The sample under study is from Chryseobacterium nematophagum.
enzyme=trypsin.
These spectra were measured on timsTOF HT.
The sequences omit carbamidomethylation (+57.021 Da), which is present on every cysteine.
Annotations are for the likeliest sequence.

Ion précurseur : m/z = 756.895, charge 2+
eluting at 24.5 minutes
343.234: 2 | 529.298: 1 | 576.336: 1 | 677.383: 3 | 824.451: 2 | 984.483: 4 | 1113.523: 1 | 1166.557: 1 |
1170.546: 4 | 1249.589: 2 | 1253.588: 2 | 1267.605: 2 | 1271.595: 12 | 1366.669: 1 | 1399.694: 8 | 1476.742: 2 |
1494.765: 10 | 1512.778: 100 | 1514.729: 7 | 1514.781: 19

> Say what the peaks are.
343.23 [b3], 529.30 [b5], 576.34 [y5], 677.38 [y6], 824.45 [y7], 984.48 [y8], 1113.52 [y9], 1166.56 [b10], 1170.55 [y10], 1249.59 [b11-18], 1253.59 [y11-18], 1267.61 [b11], 1271.60 [y11], 1366.67 [b12], 1399.69 [y12], 1512.78 [precursor]

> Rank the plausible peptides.
LKTGECFTTQTVK
How sure: secure

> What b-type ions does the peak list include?
b3, b5, b10, b11 and b12.